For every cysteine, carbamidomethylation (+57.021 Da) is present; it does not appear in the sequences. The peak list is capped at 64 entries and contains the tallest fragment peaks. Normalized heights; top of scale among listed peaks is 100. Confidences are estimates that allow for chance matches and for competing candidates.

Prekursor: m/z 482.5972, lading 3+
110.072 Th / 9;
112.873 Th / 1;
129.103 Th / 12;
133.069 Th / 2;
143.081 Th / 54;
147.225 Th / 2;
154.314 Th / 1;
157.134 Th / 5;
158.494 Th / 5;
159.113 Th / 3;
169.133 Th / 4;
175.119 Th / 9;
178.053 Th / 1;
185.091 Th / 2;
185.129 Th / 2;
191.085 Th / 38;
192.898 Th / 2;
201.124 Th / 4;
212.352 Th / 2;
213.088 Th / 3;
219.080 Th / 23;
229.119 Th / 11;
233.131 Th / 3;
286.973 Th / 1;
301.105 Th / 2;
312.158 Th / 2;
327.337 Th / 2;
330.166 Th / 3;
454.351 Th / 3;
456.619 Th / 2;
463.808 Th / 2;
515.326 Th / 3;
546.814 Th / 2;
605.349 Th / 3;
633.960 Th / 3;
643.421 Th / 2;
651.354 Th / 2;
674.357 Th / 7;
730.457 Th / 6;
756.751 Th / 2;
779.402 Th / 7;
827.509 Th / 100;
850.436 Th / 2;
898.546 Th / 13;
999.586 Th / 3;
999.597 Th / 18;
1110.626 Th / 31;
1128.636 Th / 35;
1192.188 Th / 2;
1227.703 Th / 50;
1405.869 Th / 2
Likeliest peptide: SMVETAPSKIQVR
Probability correct: 99%
Close rivals: none close
Formula: C61H108N18O20S
Theoretical neutral mass: 1444.7708 Da
Share of listed intensity explained: 70%
Cleavages seen: 9 of 12
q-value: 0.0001
Source protein: Phosphate import ATP-binding protein PstB (pstB, P0AAH2)
Organism: Escherichia coli
Residues the ladder does not order: S1-M2, I10-V12
Interpreted peaks: 175.12 [y1] | 185.09 [internal PS] | 191.09 [a2] | 201.12 [internal VE-28] | 219.08 [b2] | 229.12 [internal VE] | 312.16 [internal VET-18] | 330.17 [internal VET] | 515.33 [y4] | 605.35 [y11-18(2+)] | 643.42 [y5] | 730.46 [y6] | 827.51 [y7] | 898.55 [y8] | 999.60 [y9] | 1110.63 [y10-18] | 1128.64 [y10] | 1227.70 [y11]

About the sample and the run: Sample from Escherichia coli. Recorded for this sample: strain: chi1488 (minicell-producing); material: minicells (cell poles); extract: anti-GFP pull-down of MS2-GFP-bound RNA, on-bead tryptic digest. The proteins had been digested by trypsin. Measured on Q Exactive Plus. The software merged each recognised isotope cluster into one peak at charge 1.